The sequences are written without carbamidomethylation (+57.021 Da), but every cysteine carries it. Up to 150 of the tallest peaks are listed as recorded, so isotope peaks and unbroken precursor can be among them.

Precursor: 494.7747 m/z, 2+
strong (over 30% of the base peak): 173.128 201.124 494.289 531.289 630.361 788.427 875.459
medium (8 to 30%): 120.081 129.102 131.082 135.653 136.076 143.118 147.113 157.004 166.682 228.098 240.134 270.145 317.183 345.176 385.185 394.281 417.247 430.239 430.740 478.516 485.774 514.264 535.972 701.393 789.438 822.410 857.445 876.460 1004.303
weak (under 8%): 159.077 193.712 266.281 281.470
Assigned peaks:
- 129.102: y1-H2O
- 131.082: internal SA-CO
- 147.113: y1
- 159.077: internal SA
- 173.128: a2
- 201.124: b2
- 270.145: b3-H2O
- 345.176: internal SSAV
- 385.185: internal VNGN
- 417.247: y4
- 485.774: parent-H2O++
- 514.264: y5-NH3
- 531.289: y5
- 630.361: y6
- 701.393: y7
- 788.427: y8
- 857.445: y9-H2O
- 875.459: y9
- 876.460: y9 isotope
Sequence: ISSAVNGNVK
Estimated confidence: 99%
Precursor mass error: -0.1 ppm; Matched intensity: 69%; Bond coverage: 7 of 9

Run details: Sample source (organism): Trichoplusia ni. Conditions of this sample: strain: High Five cells; material: purified recombinant human UBR4/KCMF1/CALM1 complex with copurified insect proteins; extract: HisTrap affinity and size-exclusion purification. Proteolysis: trypsin. The instrument in this experiment was Orbitrap Exploris 480; ions were fragmented by HCD.